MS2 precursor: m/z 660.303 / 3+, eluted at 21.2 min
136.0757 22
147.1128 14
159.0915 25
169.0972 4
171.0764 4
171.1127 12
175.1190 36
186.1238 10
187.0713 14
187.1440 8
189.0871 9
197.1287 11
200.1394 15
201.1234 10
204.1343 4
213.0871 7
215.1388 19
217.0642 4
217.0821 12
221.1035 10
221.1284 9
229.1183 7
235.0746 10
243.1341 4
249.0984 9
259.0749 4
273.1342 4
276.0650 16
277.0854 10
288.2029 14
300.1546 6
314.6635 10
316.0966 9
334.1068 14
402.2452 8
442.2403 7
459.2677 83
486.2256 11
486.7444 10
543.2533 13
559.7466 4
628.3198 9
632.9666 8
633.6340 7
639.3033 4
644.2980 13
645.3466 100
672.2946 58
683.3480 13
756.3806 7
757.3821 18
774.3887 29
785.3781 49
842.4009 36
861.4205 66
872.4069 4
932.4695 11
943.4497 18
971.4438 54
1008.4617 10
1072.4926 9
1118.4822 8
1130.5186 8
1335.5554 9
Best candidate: AERGEELGEM[Oxidation]SEWGNIR [weak]; alternatively AERGEEIGEM[Oxidation]SEWGNIR [weak]
Measured neutral mass: 1977.887 Da
What each peak is, assuming the first: {"Imm-W": 159.0915, "internal-LG": 171.1127, "y1": 175.1190, "internal-GE": 187.0713, "internal-SE-CO": 189.0871, "internal-EL-CO": 215.1388, "internal-M[Oxidation]S-H2O": 217.0642, "internal-SE": 217.0821, "internal-M[Oxidation]S": 235.0746, "internal-EL": 243.1341, "internal-EM[Oxidation]-H2O": 259.0749, "internal-EM[Oxidation]": 277.0854, "y2": 288.2029, "internal-ELG": 300.1546, "y5-NH3²⁺": 314.6635, "internal-GEM[Oxidation]-H2O": 316.0966, "internal-GEM[Oxidation]": 334.1068, "y3": 402.2452, "y4-NH3": 442.2403, "y4": 459.2677, "b9²⁺": 486.2256, "b5": 543.2533, "b10²⁺": 559.7466, "y5-NH3": 628.3198, "a6": 644.2980, "y5": 645.3466, "b6": 672.2946, "y6-H2O": 756.3806, "a7": 757.3821, "y6": 774.3887, "b7": 785.3781, "b8": 842.4009, "y7": 861.4205, "a9": 943.4497, "b9": 971.4438, "y8": 1008.4617, "b10": 1118.4822, "y10-CH4SO": 1130.5186}

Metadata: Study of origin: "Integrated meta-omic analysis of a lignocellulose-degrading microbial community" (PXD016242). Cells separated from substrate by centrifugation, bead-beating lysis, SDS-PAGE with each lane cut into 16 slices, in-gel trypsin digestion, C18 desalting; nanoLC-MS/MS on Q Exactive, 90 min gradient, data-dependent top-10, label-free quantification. Conditions of this sample: organism: SEM1b microbial consortium (Ruminiclostridium thermocellum, Coprothermobacter proteolyticus, Methanothermobacter thermautotrophicus and others); material: cells from culture; medium: spruce cellulose medium; time: 38 h. Proteolysis: trypsin. Instrument: Q Exactive; fragmentation: HCD.